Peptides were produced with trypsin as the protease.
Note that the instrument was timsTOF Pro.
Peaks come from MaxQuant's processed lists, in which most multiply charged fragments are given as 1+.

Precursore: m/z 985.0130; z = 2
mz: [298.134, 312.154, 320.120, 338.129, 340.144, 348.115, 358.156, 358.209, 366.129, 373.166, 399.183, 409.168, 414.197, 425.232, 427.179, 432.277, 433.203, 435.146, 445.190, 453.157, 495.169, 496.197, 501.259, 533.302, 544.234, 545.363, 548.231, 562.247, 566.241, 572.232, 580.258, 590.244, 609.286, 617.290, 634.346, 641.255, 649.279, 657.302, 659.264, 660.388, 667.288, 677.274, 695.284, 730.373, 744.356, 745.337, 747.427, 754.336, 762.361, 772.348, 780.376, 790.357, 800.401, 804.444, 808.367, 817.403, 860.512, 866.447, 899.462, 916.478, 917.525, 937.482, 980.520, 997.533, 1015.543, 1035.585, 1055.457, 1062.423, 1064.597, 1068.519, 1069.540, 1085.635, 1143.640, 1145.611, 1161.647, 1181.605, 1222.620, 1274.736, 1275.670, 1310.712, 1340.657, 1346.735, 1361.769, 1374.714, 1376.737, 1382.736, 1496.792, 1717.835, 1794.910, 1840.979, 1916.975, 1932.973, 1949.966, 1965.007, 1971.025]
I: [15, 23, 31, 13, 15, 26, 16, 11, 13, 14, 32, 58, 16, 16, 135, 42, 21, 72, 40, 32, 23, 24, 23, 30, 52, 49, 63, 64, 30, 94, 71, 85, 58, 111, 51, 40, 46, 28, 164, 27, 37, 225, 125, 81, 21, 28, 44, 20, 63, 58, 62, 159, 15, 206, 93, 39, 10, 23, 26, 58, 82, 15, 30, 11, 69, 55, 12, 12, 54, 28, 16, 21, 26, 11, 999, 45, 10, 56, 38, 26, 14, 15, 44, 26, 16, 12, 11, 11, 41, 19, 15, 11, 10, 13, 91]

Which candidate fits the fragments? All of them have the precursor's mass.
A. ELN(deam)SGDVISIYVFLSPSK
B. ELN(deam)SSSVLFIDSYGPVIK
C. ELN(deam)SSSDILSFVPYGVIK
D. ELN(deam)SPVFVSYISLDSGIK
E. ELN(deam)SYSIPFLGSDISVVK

E, i.e. ELN(deam)SYSIPFLGSDISVVK.

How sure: fairly confident
Peak identities: b3-H2O+ 340.144 | internal N(deam)SY-H2O 348.115 | b3+ 358.156 | internal IPF 358.209 | internal N(deam)SY 366.129 | b4-H2O+ 427.179 | y4+ 432.277 | b4+ 445.190 | internal N(deam)SYS 453.157 | y5+ 545.363 | b5-H2O+ 590.244 | internal PFLGSD 617.290 | y6+ 660.388 | a6+ 667.288 | b6-H2O+ 677.274 | b6+ 695.284 | y7+ 747.427 | a7+ 780.376 | b7-H2O+ 790.357 | y8+ 804.444 | b7+ 808.367 | y9+ 917.525 | y10+ 1064.597 | y11-H2O+ 1143.640 | y11+ 1161.647 | y12+ 1274.736 | y13+ 1361.769